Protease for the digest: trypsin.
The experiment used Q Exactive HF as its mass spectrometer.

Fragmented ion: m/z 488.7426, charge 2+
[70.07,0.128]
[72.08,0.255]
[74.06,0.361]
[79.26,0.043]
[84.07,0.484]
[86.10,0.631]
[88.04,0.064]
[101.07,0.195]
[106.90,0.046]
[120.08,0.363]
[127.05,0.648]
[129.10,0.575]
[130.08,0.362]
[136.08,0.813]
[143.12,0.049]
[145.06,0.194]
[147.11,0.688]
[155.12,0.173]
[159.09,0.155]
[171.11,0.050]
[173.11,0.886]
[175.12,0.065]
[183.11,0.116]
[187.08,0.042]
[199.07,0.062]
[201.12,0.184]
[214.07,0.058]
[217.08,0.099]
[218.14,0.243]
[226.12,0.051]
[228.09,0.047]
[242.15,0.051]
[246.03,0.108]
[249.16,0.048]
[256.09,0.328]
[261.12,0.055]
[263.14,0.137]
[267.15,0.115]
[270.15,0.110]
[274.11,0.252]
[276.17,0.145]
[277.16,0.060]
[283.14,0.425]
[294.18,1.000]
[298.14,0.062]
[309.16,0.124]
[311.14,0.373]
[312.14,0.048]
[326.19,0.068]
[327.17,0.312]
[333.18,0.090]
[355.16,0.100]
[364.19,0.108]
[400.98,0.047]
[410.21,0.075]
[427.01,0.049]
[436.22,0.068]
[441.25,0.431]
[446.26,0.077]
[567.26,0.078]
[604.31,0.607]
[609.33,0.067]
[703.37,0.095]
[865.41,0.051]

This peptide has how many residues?
A total of 8 residues.

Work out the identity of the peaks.
* 294.18 = y2
* 136.08 = immonium Y
* 147.11 = y1
* 604.31 = y4
* 129.10 = y1-H2O
* 441.25 = y3
* 120.08 = immonium F
* 74.06 = immonium T
* 256.09 = b3-H2O
* 72.08 = immonium V
* 274.11 = b3
* 145.06 = a2
* 276.17 = y2-H2O
* 364.19 = internal-TVY
* 355.16 = b4-H2O
* 703.37 = y5
* 410.21 = internal-VYF
* 88.04 = immonium D

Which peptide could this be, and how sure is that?
GDTVYFFK, 98%

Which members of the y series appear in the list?
y1, y2, y3, y4 and y5.